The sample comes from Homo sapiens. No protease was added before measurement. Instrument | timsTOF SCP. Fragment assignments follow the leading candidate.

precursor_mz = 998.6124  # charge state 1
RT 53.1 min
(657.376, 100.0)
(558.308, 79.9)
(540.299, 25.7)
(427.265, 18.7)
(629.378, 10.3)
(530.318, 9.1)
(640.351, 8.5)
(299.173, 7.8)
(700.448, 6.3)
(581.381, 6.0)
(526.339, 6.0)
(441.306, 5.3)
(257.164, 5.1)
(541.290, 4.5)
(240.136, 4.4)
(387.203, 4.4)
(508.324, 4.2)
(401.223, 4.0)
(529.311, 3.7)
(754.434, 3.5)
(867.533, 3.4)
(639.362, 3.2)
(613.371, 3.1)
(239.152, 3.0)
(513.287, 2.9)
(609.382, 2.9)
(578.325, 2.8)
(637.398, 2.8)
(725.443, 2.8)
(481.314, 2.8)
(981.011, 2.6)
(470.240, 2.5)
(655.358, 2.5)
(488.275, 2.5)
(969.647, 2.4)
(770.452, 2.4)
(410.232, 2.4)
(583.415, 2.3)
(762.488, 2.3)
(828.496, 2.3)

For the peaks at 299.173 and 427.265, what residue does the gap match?
That is a gap of 128.092, so it matches lysine (K) (residue mass 128.095).

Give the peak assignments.
y4+ at 441.306 | y6+ at 700.448 | y7+ at 828.496 | b3+ at 299.173 | b4+ at 427.265 | b5+ at 558.308 | b6+ at 657.376 | b7+ at 754.434 | b8+ at 867.533 | b4-NH3+ at 410.232 | b5-H2O+ at 540.299 | b5-NH3+ at 541.290 | b6-H2O+ at 639.362 | b6-NH3+ at 640.351 | a5+ at 530.318 | a6+ at 629.378 | internal QK at 257.164

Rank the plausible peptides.
GLQKMVPLL - 0.99

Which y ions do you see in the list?
y4, y6 and y7.

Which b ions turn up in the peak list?
b3, b4, b5, b6, b7 and b8.

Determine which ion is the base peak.
The ion b6+ gives the peak at m/z 657.376; it corresponds to the first 6 residues (GLQKMV), charge 1+.